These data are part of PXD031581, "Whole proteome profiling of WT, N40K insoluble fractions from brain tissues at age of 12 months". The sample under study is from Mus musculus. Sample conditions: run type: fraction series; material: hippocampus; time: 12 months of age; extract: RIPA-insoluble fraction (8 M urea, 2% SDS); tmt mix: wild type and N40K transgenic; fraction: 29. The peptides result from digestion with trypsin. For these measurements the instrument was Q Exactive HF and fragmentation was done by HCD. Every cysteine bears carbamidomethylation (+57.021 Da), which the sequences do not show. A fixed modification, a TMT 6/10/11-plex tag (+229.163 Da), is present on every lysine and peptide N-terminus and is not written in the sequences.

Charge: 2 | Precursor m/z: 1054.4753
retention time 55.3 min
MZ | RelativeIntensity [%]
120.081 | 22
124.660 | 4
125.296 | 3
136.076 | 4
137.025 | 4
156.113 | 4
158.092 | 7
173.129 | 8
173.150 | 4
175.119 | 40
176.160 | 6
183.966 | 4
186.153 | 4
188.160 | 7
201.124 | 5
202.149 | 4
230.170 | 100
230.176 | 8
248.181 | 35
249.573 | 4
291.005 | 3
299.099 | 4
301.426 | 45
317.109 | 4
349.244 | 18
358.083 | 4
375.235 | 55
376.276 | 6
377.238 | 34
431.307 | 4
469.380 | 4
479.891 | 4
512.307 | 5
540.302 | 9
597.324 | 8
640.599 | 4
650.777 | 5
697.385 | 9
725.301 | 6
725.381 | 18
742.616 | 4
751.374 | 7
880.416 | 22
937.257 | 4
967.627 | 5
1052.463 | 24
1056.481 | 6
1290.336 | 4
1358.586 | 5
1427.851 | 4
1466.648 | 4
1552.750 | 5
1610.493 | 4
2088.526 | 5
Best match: FYGQSEDGDEFNDSIR (99%)
Calculated mass: 2106.9333 Da
Backbone bonds with an ion: 9 of 15
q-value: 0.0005
Protein match: Dedicator of cytokinesis protein 5 (Dock5, B2RY04)
Location: 777-792
Neutral mass: 2106.936 Da
Peak assignments:
175.12 → y1
375.24 → y3
751.37 → y6
880.42 → y7
1052.46 → y9
377.24 → b1
540.30 → b2
597.32 → b3
725.38 → b4
1056.48 → b7
158.09 → y1-NH3
349.24 → a1
512.31 → a2
697.39 → a4
173.13 → internal SI-CO
201.12 → internal SI
299.10 → internal NDS-H2O
317.11 → internal NDS
120.08 → F immonium
136.08 → Y immonium
230.17 → intact tag